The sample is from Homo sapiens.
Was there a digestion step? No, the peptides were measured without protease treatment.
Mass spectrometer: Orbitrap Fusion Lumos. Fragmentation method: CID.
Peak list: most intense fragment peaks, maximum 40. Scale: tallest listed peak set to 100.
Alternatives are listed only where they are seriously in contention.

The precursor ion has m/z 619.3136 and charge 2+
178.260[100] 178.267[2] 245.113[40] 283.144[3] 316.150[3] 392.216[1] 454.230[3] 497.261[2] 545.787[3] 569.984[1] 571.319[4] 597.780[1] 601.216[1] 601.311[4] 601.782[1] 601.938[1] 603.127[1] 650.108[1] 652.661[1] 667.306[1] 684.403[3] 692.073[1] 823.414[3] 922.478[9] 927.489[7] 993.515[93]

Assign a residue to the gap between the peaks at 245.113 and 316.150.
The separation is 71.037, consistent with alanine (A) at residue mass 71.037.

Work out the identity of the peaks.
{"245.113": "y2", "316.150": "y3", "571.319": "y5", "684.403": "y6", "927.489": "y8", "667.306": "b5", "823.414": "b6", "922.478": "b7", "993.515": "b8", "497.261": "b8++", "545.787": "b9++", "283.144": "a2"}

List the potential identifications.
FYNELRVAPE (0.99)